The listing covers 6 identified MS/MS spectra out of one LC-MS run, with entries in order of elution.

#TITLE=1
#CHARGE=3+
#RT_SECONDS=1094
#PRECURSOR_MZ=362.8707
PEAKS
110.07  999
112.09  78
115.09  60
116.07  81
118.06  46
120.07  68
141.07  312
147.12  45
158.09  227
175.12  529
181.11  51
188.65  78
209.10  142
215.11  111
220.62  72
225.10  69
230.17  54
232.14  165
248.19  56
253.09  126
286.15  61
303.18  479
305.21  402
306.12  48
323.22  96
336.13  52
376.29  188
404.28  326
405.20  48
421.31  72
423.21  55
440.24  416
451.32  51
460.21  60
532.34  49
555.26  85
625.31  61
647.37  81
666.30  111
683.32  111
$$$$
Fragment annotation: 175.12 y1 +R, 232.14 y2 +G, 303.18 y3 +A, 440.24 y4 +H, 220.62 y4 2+, 555.26 y5 +D, 683.32 y6 +Q, 404.28 b1 +(+304.21)-V, 532.34 b2 +Q, 647.37 b3 +D, 158.09 y1-NH3, 215.11 y2-NH3, 286.15 y3-NH3, 423.21 y4-NH3, 666.30 y6-NH3, 376.29 a1, 181.11 HA-CO internal, 209.10 HA internal, 225.10 DH-CO internal, 253.09 DH internal, 110.07 immonium H, 112.09 immonium R-NH3, 305.21 cleaved tag
Peptide: (+304.21)-VQDHAGR (firm)
Observed mass: 1085.590 Da

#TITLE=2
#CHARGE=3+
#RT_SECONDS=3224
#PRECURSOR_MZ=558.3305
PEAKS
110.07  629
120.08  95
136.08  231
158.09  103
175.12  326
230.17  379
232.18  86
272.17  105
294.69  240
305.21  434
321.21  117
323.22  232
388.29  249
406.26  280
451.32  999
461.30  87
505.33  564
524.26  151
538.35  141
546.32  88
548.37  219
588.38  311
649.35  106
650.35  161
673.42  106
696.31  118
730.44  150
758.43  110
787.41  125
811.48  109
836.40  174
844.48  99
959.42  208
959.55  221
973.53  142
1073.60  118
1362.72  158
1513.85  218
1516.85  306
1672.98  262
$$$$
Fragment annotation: 175.12 y1 +R, 811.48 y8, 959.55 b6, 1073.60 b7 +N, 158.09 y1-NH3, 844.48 b5-H2O, 1672.98 precursor, 305.21 cleaved tag
Peptide: (+304.21)-RVQSSPNLLAAGR (good)
Observed mass: 1671.970 Da

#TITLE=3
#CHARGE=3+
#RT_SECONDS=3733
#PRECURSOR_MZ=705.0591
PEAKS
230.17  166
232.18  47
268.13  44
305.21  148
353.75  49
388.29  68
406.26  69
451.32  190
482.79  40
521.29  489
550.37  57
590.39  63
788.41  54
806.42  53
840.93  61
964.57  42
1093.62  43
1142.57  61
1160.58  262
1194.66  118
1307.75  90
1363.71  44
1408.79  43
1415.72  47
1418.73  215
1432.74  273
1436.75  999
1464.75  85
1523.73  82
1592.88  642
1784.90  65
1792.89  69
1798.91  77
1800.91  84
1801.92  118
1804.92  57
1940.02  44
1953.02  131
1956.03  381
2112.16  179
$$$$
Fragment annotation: 451.32 y1 +K(+304.21), 353.75 y3 2+ +VR, 964.57 y5 +EE, 482.79 y5 2+, 1093.62 y6 +E, 1194.66 y7 +T, 1307.75 y8 +L, 1408.79 y9 +T, 1592.88 y11 +PS, 406.26 b1 +(+304.21)-T, 521.29 b2 +D, 806.42 b5 +PST, 590.39 y2-NH3, 788.41 b5-H2O, 305.21 cleaved tag
Peptide: (+304.21)-TDPSTLTEEEVRK(+304.21) (firm)
Observed mass: 2112.155 Da

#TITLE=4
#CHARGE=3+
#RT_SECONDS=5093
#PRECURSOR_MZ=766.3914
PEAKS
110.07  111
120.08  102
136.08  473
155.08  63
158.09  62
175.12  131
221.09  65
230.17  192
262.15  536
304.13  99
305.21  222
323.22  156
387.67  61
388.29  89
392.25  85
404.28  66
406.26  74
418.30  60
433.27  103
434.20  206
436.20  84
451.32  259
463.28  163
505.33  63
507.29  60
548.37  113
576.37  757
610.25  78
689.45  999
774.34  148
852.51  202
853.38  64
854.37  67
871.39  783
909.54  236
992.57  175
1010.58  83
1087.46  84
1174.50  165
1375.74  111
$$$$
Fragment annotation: 175.12 y1 +R, 262.15 y2 +S, 434.20 y4 +GD, 774.34 y7 +PQD, 387.67 y7 2+, 871.39 y8 +P, 436.20 y8 2+, 1087.46 y10 +SE, 1174.50 y11 +S, 392.25 b1 +(+304.21)-S, 463.28 b2 +A, 576.37 b3 +L, 689.45 b4 +L, 852.51 b5 +Y, 909.54 b6 +G, 1010.58 b7 +T, 158.09 y1-NH3, 853.38 y8-H2O, 854.37 y8-NH3, 992.57 b7-H2O, 548.37 a3, 221.09 YG internal, 610.25 PPQDGD internal, 136.08 immonium Y, 305.21 cleaved tag
Peptide: (+304.21)-SALLYGTLSSEPPQDGDSR (firm)
Observed mass: 2296.152 Da

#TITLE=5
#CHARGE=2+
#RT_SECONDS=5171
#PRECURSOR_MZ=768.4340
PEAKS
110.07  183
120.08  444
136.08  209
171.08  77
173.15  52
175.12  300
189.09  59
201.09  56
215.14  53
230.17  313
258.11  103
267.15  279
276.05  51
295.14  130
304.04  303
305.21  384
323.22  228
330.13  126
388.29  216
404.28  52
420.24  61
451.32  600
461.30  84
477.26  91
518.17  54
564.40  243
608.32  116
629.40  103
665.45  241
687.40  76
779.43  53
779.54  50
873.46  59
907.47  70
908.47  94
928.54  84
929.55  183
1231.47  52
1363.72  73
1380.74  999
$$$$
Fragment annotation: 175.12 y1 +R, 629.40 y5, 928.54 y8 +VAE, 608.32 b3 +(+304.21)-STD, 907.47 b6 +VAE, 305.21 cleaved tag
Peptide: (+304.21)-STDVAELEVLR (good)
Observed mass: 1534.853 Da

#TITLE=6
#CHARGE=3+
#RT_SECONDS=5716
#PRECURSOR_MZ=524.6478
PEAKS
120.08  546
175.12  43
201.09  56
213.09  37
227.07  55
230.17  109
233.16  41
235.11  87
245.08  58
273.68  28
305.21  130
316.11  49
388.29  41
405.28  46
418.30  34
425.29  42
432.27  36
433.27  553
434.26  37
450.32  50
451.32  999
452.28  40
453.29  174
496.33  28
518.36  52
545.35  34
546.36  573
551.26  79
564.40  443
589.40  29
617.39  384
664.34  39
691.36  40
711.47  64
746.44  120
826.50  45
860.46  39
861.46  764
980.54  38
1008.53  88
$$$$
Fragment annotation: 451.32 y1 +K(+304.21), 564.40 y2 +L, 711.47 y3 +F, 826.50 y4 +D, 433.27 b1 +(+304.21)-Q, 546.36 b2 +L, 617.39 b3 +A, 746.44 b4 +E, 861.46 b5 +D, 1008.53 b6 +F, 405.28 a1, 518.36 a2, 589.40 a3, 980.54 a6, 201.09 AE internal, 227.07 ED-H2O internal, 245.08 ED internal, 316.11 AED internal, 120.08 immonium F, 305.21 cleaved tag
Peptide: (+304.21)-QLAEDFLK(+304.21) (firm)
Observed mass: 1570.922 Da

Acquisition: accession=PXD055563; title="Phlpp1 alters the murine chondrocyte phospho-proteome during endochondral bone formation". The sample comes from Mus musculus. Experimental condition: material: chondrocytes; extract: total protein (unenriched); fraction: 05. The digestion used trypsin. The instrument in this experiment was Orbitrap Fusion Lumos.